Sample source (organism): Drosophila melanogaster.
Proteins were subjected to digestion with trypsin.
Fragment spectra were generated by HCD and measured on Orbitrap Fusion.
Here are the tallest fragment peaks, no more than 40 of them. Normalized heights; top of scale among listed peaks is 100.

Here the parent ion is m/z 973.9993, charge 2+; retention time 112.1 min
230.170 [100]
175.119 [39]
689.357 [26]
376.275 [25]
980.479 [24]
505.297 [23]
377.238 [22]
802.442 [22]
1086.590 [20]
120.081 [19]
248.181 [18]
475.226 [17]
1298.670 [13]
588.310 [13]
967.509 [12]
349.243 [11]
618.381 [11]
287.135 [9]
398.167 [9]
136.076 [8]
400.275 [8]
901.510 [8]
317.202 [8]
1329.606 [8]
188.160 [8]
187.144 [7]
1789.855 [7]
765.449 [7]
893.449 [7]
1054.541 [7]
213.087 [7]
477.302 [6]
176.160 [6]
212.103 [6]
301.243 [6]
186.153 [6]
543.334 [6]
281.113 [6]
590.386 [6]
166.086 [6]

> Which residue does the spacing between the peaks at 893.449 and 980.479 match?
Between the peaks lies a gap of 87.030, matching serine (S), for which the residue mass is 87.032.

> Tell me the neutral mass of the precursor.
By the relation M = (m/z − 1.00728) × 2, M is 1945.984 Da.

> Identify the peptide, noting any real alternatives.
[+229.1629]-FQLFSDSLTQFNDR
Chance of being right: 90%

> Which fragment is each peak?
imm. F = 120.08, y1 = 175.12, cleaved tag = 230.17, a1 = 349.24, b1 = 377.24, a2 = 477.30, b2 = 505.30, a3 = 590.39, b3 = 618.38, b4 = 765.45, y7 = 893.45, b6 = 967.51, y8 = 980.48, b7 = 1054.54, y11 = 1329.61

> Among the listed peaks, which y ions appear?
y1, y7, y8 and y11.

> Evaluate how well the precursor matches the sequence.
The calculated m/z is 973.9941, so the error is +5.3 ppm.